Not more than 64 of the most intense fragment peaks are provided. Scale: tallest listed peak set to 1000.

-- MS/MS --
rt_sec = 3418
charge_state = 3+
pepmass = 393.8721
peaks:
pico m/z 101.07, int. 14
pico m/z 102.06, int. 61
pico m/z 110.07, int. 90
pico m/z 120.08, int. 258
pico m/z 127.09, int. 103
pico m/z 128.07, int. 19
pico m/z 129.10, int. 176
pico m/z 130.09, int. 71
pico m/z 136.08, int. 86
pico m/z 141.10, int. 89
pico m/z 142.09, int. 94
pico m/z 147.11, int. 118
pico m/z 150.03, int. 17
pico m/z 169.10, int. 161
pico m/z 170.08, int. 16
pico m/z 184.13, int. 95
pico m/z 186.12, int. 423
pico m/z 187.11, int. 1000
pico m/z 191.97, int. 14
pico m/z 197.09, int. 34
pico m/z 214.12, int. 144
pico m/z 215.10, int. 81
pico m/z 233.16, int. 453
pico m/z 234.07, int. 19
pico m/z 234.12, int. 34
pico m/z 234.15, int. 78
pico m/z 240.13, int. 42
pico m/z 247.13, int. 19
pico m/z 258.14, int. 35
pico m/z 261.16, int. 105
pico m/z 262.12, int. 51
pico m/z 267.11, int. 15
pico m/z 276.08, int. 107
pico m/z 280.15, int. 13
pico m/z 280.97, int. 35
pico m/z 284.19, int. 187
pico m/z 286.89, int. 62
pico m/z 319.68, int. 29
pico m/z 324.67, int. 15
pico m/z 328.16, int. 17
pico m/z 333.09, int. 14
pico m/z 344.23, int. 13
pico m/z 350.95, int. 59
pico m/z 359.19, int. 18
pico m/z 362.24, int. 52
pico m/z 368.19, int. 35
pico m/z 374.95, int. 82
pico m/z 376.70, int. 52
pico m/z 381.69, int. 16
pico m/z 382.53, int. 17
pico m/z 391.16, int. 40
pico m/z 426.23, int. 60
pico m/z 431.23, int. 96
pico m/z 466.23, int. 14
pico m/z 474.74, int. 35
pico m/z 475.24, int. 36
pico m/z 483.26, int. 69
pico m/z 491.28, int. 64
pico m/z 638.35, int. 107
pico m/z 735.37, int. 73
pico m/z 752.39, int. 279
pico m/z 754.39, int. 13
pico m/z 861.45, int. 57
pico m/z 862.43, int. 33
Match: DVNVNFEKSK
Estimated probability: 99%
Theoretical neutral mass: 1178.5932 Da
Explained intensity: 61%
From protein: Prostaglandin E synthase 3 (PTGES3, Q15185)
Measured neutral mass: 1178.594 Da
Stretches of unproven order: D1-V2
Explained peaks: {"y1": 147.11, "y2": 234.15, "y3": 362.24, "y4": 491.28, "y5": 638.35, "y5++": 319.68, "y6": 752.39, "y6++": 376.70, "y7++": 426.23, "y8++": 483.26, "b2": 215.10, "y1-H2O": 129.10, "y1-NH3": 130.09, "y3-H2O": 344.23, "y6-NH3": 735.37, "y6-NH3++": 368.19, "y8-NH3++": 474.74, "b2-H2O": 197.09, "a2": 187.11, "internal VN-CO": 186.12, "internal VN": 214.12, "internal NF-CO": 234.12, "internal EK-H2O": 240.13, "internal EK": 258.14, "internal NF": 262.12, "internal NVN": 328.16, "internal NFE": 391.16, "imm. E": 102.06, "imm. F": 120.08}

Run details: Taxon: Homo sapiens. Sample conditions: material: colorectal tissue, microdissected cells (FFPE); clinical group: adenoma. The digestion used trypsin. The method of fragmentation was HCD.